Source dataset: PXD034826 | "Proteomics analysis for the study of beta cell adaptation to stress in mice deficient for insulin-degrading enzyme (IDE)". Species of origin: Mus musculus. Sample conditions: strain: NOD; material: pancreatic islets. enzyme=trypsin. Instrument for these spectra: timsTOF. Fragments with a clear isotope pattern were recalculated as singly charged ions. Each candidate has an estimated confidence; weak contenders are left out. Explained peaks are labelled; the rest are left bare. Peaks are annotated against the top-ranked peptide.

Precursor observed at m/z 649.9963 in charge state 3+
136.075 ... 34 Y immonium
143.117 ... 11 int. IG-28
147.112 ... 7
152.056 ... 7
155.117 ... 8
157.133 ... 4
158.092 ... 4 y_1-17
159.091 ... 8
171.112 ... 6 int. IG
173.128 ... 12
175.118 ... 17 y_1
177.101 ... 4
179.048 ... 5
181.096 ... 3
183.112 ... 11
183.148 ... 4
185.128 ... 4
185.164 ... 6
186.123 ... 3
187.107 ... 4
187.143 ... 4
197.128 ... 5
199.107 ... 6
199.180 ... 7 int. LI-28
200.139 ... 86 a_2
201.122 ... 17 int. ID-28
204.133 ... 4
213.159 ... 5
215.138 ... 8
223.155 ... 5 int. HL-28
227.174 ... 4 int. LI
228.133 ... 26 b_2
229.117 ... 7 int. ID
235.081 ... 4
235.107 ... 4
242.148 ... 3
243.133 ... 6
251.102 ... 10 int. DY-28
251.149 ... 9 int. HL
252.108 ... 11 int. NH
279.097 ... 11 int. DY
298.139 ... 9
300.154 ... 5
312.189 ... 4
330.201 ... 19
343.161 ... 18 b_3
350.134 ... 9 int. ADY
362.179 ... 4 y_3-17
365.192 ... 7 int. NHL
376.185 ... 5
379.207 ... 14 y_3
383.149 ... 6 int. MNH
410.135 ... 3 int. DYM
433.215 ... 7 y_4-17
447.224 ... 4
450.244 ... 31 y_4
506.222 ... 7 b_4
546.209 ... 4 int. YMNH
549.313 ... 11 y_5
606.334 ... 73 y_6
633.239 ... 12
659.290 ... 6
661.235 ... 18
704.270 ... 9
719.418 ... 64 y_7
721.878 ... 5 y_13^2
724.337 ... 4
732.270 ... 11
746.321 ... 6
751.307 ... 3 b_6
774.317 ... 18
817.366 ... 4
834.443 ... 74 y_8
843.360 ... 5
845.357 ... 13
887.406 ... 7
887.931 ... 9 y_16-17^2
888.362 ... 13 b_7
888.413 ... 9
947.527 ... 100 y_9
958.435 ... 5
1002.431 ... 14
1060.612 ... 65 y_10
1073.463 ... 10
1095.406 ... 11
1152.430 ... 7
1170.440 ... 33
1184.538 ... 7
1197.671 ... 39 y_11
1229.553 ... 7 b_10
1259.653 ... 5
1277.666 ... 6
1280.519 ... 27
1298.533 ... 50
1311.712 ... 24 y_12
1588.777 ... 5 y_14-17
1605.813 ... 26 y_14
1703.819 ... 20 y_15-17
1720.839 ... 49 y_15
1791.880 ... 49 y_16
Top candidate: [Carbamidomethyl]-VADYMNHLIDIGVAGFR (moderate)